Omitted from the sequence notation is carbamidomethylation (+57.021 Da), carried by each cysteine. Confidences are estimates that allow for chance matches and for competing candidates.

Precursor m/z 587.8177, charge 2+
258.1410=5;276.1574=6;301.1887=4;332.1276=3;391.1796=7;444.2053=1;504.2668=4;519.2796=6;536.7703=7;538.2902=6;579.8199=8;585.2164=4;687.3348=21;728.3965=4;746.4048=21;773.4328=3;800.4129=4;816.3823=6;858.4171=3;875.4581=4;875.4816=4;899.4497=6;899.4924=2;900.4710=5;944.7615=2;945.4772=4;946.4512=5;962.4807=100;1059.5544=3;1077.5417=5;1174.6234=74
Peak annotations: 276.1574: y2; 391.1796: y3; 519.2796: y4; 746.4048: y6; 875.4581: y7; 962.4807: y8; 538.2902: y9²⁺; 899.4924: b8; 258.1410: y2-H2O; 728.3965: y6-H2O; 858.4171: y7-NH3
Possible peptides:
1) VLSENIKDEK (prob. 99%)
Modified residues: none; Theoretical neutral mass: 1173.6241 Da; Mass error: -2.8 ppm; Matched intensity: 48%; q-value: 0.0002; Protein match: tRNA-(Ms[2]io[6]A)-hydroxylase (SAMN05444388_101385, A0A1M5GF53); Position in protein: 126-135; Taxon: Flavobacterium johnsoniae

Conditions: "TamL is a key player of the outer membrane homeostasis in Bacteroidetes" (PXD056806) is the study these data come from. Organism(s): Flavobacterium johnsoniae. Peptides were generated by digestion with trypsin. Spectra were acquired on timsTOF Pro.